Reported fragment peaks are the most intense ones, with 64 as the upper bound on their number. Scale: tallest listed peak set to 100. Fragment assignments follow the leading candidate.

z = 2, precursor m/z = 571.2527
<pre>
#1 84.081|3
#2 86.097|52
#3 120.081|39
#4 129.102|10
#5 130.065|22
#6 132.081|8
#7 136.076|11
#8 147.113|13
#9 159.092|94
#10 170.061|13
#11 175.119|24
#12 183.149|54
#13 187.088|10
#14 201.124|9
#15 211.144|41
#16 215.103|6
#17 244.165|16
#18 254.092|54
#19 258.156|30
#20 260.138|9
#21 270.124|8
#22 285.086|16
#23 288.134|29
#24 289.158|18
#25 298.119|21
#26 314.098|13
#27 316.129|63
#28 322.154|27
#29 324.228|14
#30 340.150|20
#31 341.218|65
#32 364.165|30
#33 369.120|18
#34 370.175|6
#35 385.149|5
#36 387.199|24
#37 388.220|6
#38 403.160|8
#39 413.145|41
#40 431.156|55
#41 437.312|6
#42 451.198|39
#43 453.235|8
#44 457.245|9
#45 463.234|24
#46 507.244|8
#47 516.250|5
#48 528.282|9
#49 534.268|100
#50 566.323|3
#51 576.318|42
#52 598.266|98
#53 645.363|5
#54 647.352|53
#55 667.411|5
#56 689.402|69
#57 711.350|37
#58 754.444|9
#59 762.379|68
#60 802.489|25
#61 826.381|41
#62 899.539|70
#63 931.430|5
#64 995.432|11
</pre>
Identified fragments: y1 +R (175.12), y2 +M(ox) (322.15), y3 +E (451.20), y4 +F (598.27), y5 +L (711.35), y6 +D (826.38), b2 +(fo)-TW (316.13), b3 +D (431.16), y2-CH4SO (258.16), y3-CH4SO (387.20), y4-CH4SO (534.27), y5-CH4SO (647.35), y6-CH4SO (762.38), y7-NH3 (995.43), b2-H2O (298.12), b3-H2O (413.15), a2 (288.13), a3 (403.16), Imm-L/I (86.10), Imm-F (120.08), Imm-W (159.09)
Ranking:
#1 (fo)-TWDLFEM(ox)R (prob. 75%)
#2 T(fo)WDLFEM(ox)R (prob. 15%)
Same sequence; the site is what is uncertain.
From protein: Small ribosomal subunit protein uS10 domain-containing protein (SMACR_05897, A0A8S8ZYX1); Residues: 178-185; Measured neutral mass: 1140.491 Da

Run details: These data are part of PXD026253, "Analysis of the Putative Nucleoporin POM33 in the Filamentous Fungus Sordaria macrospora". Sample from Sordaria macrospora. Experimental condition: material: mycelium; medium: biomalt maize medium (BMM), liquid; time: 3 days growth; extract: anti-TagRFP-T pulldown, in-gel tryptic digest. The protease here was trypsin. Instrument | Q Exactive HF. Note that fragments of known charge are reported as if singly charged.